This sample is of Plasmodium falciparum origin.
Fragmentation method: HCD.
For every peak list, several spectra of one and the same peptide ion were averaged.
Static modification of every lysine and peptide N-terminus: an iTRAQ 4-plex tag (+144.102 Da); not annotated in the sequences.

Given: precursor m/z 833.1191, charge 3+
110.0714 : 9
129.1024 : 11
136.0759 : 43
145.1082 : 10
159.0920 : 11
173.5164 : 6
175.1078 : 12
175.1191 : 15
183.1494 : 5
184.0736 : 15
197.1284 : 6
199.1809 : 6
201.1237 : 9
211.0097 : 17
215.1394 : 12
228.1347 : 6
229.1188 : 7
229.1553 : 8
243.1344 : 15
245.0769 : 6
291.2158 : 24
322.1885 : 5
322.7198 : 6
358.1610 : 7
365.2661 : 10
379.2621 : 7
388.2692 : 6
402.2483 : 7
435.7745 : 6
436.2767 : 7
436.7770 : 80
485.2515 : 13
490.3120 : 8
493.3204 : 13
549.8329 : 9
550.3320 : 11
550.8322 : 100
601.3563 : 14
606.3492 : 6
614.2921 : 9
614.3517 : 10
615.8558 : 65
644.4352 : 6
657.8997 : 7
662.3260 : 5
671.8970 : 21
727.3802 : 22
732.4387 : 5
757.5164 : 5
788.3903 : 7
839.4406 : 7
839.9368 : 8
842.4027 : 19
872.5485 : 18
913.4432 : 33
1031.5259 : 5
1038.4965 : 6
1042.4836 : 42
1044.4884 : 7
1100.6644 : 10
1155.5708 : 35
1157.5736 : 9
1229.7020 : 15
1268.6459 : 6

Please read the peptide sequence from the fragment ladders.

Precursor (3+) at m/z 833.1191: neutral mass 2496.335 Da.

From the C-terminus, the y series, with water plus one proton (19.018) as its origin:
y1 175.1191: +156.1013 = R
y2 322.1885: +147.0694 = F
y3 485.2515: +163.0630 = Y
y4 614.2921: +129.0406 = E
y5 727.3802: +113.0881 = L/I
y6 842.4027: +115.0225 = D
y7 913.4432: +71.0405 = A
y8 1042.4836: +129.0404 = E
y9 1155.5708: +113.0872 = L/I
y10 1268.6459: +113.0751 = L/I
The gap from the last y ion to the whole peptide (MH+) is 1228.70, which corresponds to residues not identified by this step

b ions in order from the N-terminus, measured from a proton (1.007):
b(n) 644.4352: +643.4279 = residues not identified by this step
b(n) 757.5164: +113.0812 = L/I
b(n) 872.5485: +115.0321 = D
b(n) 1100.6644: +228.1159 = possibly D + L/I, or E + V (order not shown)
b(n) 1229.7020: +129.0376 = E

That gives <643.4279>LD<228.1159>ELLEADLEYFR; these steps do not settle the rest. I and L are not distinguished.

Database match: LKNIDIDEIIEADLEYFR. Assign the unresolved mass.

643.4279 Da is [iTRAQ4plex]-LK[iTRAQ4plex]N, whose residues add up to 643.426.
228.1159 Da is ID, whose residues add up to 228.111.
The whole peptide comes to 2496.336 Da, against 2496.335 measured.

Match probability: 0.99
Ions assigned: 175.1191 is y1 +R | 322.1885 is y2 +F | 485.2515 is y3 +Y | 614.2921 is y4 +E | 727.3802 is y5 +L | 842.4027 is y6 +D | 913.4432 is y7 +A | 1042.4836 is y8 +E | 1155.5708 is y9 +I | 1268.6459 is y10 +I | 644.4352 is b3 +LKN | 322.7198 is b3(2+) | 757.5164 is b4 +I | 379.2621 is b4(2+) | 872.5485 is b5 +D | 436.7770 is b5(2+) | 493.3204 is b6(2+) +I | 1100.6644 is b7 +D | 550.8322 is b7(2+) | 1229.7020 is b8 +E | 671.8970 is b9(2+) +I | 606.3492 is b8-H2O(2+) | 201.1237 is ID-CO internal | 215.1394 is EI-CO internal | 228.1347 is NI internal | 229.1188 is ID internal | 243.1344 is EI internal | 245.0769 is DE internal | 358.1610 is IDE internal | 136.0759 is immonium Y | 145.1082 is whole tag